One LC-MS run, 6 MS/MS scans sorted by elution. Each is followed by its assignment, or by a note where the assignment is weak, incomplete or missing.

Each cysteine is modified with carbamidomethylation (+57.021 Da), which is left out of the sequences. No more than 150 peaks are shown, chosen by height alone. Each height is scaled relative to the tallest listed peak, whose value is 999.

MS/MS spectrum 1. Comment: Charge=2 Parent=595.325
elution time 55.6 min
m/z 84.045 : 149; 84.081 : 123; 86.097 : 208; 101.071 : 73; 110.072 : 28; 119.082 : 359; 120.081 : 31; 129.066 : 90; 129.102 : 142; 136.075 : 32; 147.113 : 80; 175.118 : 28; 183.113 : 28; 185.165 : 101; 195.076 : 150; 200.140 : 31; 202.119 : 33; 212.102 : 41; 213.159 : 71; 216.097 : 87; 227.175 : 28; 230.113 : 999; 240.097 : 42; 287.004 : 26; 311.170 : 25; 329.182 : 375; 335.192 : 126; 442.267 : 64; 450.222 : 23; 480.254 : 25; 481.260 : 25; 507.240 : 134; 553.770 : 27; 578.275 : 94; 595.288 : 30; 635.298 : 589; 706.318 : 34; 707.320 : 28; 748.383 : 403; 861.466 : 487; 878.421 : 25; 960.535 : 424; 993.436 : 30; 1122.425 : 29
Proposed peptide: TQVLLGAGDSTK
P(correct): 99%
Fragment assignments: Imm-Q-NH3 at 84.045; Imm-K-NH3 at 84.081; Imm-L/I at 86.097; Imm-Q at 101.071; int(GA) at 129.066; y1-H2O+ at 129.102; y1+ at 147.113; int(VL-CO) at 185.165; a2+ at 202.119; b2-H2O+ at 212.102; int(VL) at 213.159; int(LL) at 227.175; b2+ at 230.113; b3-H2O+ at 311.170; b3+ at 329.182; y3+ at 335.192; b4+ at 442.267; y4+ at 450.222; y5+ at 507.240; y6+ at 578.275; y7+ at 635.298; y8+ at 748.383; y9+ at 861.466; y10+ at 960.535

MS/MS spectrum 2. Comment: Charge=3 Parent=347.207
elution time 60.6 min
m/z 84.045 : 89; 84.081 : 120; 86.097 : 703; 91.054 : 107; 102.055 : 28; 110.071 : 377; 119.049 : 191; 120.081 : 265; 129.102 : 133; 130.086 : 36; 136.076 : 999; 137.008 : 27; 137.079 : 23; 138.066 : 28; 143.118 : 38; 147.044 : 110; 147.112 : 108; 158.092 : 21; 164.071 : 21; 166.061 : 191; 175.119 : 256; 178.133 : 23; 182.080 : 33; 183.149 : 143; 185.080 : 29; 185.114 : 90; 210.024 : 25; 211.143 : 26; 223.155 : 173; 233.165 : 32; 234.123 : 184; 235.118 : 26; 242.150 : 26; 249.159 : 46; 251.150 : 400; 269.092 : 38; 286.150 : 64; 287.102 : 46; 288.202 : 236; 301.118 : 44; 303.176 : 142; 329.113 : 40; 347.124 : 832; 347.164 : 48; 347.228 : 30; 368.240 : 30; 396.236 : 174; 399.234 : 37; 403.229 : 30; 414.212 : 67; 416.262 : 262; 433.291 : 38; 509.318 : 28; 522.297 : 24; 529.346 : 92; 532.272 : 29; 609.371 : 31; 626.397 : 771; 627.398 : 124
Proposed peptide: YLHPILQR
P(correct): 99%
Fragment assignments: Imm-Q-NH3 at 84.045; Imm-L/I at 86.097; Imm-H at 110.071; Imm-Y at 136.076; Imm-Y 13C at 137.079; y1-NH3+ at 158.092; y1+ at 175.119; int(PI-CO) at 183.149; int(PI) at 211.143; int(LH-CO) at 223.155; int(HP) at 235.118; int(LQ) at 242.150; a2+ at 249.159; int(LH) at 251.150; y2-NH3+ at 286.150; y2+ at 303.176; y3-NH3+ at 399.234; b3+ at 414.212; y3+ at 416.262; y4+ at 529.346; y5-NH3+ at 609.371; y5+ at 626.397; y5+ 13C at 627.398

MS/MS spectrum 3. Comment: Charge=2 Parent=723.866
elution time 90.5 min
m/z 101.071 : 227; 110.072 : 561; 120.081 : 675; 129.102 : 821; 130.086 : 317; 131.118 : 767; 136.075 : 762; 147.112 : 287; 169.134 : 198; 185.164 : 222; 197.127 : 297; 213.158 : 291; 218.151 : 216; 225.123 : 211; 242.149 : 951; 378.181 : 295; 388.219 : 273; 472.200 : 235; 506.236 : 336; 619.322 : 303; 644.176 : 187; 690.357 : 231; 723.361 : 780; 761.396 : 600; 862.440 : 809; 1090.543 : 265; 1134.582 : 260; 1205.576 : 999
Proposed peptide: LQDDITAAIQCAK
P(correct): 99%
Fragment assignments: Imm-Q at 101.071; y1-H2O+ at 129.102; y1-NH3+ at 130.086; y1+ at 147.112; y2+ at 218.151; b2-NH3+ at 225.123; b2+ at 242.149; y3+ at 378.181; b4+ at 472.200; y4+ at 506.236; y5+ at 619.322; y6+ at 690.357; y7+ at 761.396; y8+ at 862.440; y10+ at 1090.543; y11+ at 1205.576

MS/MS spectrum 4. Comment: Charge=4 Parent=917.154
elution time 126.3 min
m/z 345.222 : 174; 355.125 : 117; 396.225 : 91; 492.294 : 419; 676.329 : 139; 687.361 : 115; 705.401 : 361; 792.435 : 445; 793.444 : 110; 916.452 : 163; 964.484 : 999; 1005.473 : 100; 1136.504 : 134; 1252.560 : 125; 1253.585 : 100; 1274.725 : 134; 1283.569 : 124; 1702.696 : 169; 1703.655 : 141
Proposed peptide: KDTSPFSQNMFCSGDPAVQQDACQGDSGGVFAVR via the M+2 peak
P(correct): 90%
Fragment assignments: y3+ at 345.222; int(PAVQ) at 396.225; y4+ at 492.294; b6+ at 676.329; y7+ at 705.401; y8+ at 792.435; y8+ 13C at 793.444; y10+ at 964.484; b9+ at 1005.473; b10+ at 1136.504; y12+ at 1252.560; b11+ at 1283.569; b15+ at 1702.696

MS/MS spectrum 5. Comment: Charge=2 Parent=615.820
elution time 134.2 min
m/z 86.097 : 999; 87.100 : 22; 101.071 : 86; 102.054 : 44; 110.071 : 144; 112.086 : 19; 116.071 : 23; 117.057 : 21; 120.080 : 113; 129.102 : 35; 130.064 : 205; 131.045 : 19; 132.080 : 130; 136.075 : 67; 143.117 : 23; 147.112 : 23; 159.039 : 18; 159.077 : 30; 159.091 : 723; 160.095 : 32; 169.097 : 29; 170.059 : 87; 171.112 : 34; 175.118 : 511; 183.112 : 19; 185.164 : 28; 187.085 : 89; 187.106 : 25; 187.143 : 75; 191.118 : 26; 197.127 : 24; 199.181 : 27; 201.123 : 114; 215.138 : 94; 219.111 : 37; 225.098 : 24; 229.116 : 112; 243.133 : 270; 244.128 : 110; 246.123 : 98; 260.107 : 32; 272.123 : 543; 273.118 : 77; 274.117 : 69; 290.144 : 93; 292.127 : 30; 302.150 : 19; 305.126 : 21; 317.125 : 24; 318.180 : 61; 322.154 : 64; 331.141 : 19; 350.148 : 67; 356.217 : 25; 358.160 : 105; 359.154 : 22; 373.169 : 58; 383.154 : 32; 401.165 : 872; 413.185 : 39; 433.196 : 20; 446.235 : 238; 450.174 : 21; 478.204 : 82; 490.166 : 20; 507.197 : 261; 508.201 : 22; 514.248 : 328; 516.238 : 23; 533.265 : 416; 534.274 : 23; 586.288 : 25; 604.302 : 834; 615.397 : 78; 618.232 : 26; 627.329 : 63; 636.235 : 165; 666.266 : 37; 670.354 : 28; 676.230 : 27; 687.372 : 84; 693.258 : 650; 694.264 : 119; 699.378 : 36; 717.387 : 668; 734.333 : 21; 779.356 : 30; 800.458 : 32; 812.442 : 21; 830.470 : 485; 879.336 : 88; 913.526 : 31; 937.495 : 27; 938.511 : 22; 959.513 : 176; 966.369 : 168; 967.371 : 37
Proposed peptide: [+43.0058]-DLELLASGVDR
P(correct): 85%
Fragment assignments: Imm-L/I at 86.097; Imm-L/I 13C at 87.100; Imm-E at 102.054; Imm-R-NH3 at 112.086; a1+ at 131.045; b1+ at 159.039; int(AS) at 159.077; y1+ at 175.118; int(LE-CO) at 215.138; int(LE) at 243.133; a2+ at 244.128; b2+ at 272.123; y2-NH3+ at 273.118; y2+ at 290.144; int(LEL) at 356.217; int(SGVD) at 359.154; a3+ at 373.169; b3-H2O+ at 383.154; b3+ at 401.165; y4+ at 446.235; b4+ at 514.248; y5-NH3+ at 516.238; y5+ at 533.265; y6-H2O+ at 586.288; y6+ at 604.302; b5+ at 627.329; y7-H2O+ at 699.378; y7+ at 717.387; y8+ at 830.470; y9+ at 959.513

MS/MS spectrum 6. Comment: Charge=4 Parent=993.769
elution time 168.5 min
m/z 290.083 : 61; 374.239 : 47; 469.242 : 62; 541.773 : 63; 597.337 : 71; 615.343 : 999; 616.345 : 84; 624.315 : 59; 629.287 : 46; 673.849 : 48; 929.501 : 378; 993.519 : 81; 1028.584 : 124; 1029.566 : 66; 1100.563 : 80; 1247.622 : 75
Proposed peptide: NAKEADVSLTAFVLIALQEARDICEGQVNSLPGSINK via the M+1 peak
P(correct): 60%
Fragment assignments: y3+ at 374.239; int(PGSIN) at 469.242; b11-H2O++ at 541.773; y6-H2O+ at 597.337; y6+ at 615.343; y6+ 13C at 616.345; b12++ at 624.315; b6+ at 629.287; b13++ at 673.849; y9+ at 929.501; precursor++++ at 993.519; b11+ at 1100.563; b12+ at 1247.622

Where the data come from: Proteolysis: trypsin. MS instrument: Q Exactive Plus.